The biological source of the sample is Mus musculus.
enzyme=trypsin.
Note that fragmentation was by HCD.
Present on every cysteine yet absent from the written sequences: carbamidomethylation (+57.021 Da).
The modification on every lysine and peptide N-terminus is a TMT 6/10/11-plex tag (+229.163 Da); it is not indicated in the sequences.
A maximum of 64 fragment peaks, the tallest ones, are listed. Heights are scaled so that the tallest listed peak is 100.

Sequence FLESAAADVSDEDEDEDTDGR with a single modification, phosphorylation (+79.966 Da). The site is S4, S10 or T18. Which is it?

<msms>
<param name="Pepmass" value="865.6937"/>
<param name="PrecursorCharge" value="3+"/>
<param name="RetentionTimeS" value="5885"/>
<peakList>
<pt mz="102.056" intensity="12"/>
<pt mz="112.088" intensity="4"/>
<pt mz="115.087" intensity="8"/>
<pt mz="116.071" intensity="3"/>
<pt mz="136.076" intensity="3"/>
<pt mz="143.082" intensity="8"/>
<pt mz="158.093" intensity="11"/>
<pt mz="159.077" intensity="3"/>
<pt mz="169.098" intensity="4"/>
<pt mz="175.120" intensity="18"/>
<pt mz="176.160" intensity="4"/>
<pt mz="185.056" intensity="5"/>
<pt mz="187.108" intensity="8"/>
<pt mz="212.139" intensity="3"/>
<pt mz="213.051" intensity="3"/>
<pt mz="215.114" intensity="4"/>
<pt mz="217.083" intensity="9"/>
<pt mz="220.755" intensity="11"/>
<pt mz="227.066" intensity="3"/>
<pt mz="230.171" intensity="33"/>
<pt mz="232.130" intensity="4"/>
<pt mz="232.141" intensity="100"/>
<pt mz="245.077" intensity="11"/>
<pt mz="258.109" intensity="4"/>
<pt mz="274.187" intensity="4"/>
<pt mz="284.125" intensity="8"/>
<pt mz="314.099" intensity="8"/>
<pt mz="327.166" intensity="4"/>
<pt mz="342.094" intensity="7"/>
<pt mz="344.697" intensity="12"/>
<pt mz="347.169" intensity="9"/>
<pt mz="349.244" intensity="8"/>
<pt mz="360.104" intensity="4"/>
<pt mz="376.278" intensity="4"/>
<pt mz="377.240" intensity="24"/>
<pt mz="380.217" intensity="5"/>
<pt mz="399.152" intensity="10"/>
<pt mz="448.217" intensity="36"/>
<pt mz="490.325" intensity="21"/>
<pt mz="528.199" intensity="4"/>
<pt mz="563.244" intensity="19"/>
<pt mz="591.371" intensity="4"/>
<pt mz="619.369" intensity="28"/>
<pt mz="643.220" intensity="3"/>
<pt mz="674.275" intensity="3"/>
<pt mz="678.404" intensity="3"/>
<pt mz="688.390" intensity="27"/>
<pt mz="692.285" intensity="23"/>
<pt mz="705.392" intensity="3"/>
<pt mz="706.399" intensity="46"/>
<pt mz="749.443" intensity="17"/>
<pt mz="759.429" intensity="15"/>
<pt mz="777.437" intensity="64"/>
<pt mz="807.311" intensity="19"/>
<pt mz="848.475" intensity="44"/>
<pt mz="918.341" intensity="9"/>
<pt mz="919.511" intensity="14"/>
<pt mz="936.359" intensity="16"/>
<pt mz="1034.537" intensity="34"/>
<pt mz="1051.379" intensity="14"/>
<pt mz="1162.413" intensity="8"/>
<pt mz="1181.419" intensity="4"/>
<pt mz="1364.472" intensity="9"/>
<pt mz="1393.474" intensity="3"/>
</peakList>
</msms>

The modification is assigned to S10: FLESAAADVS(ph)DEDEDEDTDGR. It is S10, and not S4, that fits b4 at 706.399, b5 at 777.437 and b6 at 848.475. ion(s): y4 at 448.217, y5 at 563.244 and y6 at 692.285 | fits: S10 | does not fit: T18.

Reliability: confident, 99%
Assigned peaks: y1 +R 175.120, y2 +G 232.141, y3 +D 347.169, y4 +T 448.217, y5 +D 563.244, y6 +E 692.285, y7 +D 807.311, y8 +E 936.359, y9 +D 1051.379, b1 +F 377.240, b2 +L 490.325, b3 +E 619.369, b4 +S 706.399, b5 +A 777.437, b6 +A 848.475, b7 +A 919.511, b8 +D 1034.537, y1-NH3 158.093, y2-NH3 215.114, y6-H2O 674.275, y8-H2O 918.341, y10-H2O 1162.413, y12-H3PO4 1364.472, b4-H2O 688.390, b5-H2O 759.429, a1 349.244, a3 591.371, a4 678.404, a5 749.443, int(AA-CO) 115.087, int(AA) 143.082, int(SA) 159.077, int(ES) 217.083, int(DE-H2O) 227.066, int(DE) 245.077, int(AAD) 258.109, int(DED-H2O) 342.094, int(DED) 360.104, imm E 102.056, imm R-NH3 112.088, cleaved tag 230.171